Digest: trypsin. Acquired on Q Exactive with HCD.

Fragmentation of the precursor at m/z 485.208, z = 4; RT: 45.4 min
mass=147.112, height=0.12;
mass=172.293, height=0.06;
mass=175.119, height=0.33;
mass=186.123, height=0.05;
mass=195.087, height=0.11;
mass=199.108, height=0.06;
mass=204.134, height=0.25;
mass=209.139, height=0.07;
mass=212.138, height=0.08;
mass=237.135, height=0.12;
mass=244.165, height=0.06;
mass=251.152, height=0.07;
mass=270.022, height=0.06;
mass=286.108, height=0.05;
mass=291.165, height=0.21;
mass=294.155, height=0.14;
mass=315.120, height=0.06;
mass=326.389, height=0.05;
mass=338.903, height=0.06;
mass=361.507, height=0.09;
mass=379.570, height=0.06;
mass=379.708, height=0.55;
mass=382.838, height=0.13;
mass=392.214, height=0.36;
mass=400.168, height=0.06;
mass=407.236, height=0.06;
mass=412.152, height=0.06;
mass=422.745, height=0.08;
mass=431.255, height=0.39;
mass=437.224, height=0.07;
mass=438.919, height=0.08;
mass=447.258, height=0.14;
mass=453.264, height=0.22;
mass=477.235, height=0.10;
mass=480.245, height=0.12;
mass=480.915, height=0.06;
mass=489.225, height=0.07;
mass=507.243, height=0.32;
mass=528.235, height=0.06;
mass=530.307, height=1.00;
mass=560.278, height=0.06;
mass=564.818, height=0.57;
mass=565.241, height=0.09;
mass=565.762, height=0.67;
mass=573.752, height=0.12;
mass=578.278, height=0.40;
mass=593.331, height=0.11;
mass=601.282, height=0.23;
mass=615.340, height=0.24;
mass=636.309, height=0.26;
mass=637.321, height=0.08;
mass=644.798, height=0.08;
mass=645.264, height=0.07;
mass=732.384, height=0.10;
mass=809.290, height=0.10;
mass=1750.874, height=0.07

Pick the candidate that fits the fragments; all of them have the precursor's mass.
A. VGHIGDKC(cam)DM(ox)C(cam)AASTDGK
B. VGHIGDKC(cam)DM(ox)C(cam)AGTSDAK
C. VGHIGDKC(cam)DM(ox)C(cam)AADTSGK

Pick C, VGHIGDKC(cam)DM(ox)C(cam)AADTSGK.

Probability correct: 99%
Annotation: 578.278: y6, 392.214: y4, 507.243: y5, 204.134: y2, 291.165: y3, 294.155: b3, 147.112: y1, 565.241: b10(2+), 645.264: b11(2+), 489.225: y5-18, 407.236: b4, 186.123: y2-18